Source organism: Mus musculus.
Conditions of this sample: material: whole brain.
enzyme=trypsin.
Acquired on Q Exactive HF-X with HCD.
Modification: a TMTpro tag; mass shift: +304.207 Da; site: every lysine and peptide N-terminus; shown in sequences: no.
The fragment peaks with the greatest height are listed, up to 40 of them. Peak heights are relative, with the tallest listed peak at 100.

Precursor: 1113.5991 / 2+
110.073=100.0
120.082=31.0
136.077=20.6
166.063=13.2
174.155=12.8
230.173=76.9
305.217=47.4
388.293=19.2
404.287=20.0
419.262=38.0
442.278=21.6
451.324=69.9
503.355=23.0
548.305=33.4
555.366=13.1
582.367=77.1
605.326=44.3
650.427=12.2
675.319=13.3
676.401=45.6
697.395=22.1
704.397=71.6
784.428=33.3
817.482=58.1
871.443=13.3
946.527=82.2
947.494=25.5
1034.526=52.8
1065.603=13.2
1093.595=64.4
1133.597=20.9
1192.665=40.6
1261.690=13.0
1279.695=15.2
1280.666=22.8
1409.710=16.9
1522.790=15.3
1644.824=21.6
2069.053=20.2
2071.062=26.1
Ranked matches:
- NEGVIEFVSYSDMK | 0.99
Modifications: only the fixed ones; Chemical formula: C87[13C]14H158N18[15N]4O31S; Calculated mass: 2225.1535 Da; Precursor mass error: +13.5 ppm; Intensity explained: 72%; Backbone bonds with an ion: 13 of 13; Protein match: Serine/arginine-rich splicing factor 4 (Srsf4, Q8VE97); Taxon: Mus musculus
Interpreted peaks:
- 946.527: b6
- 582.367: y2
- 704.397: b4
- 451.324: y1
- 1093.595: b7
- 817.482: b5
- 1034.526: y6
- 305.217: tag ion
- 676.401: a4
- 605.326: b3
- 1192.665: b8
- 419.262: b1
- 548.305: b2
- 784.428: y4
- 120.082: imm F
- 947.494: y5
- 1280.666: y8
- 697.395: y3
- 1644.824: b12
- 1133.597: y7
- 136.077: imm Y
- 1409.710: y9
- 1522.790: y10
- 1279.695: b9
- 1065.603: a7
- 1261.690: b9-H2O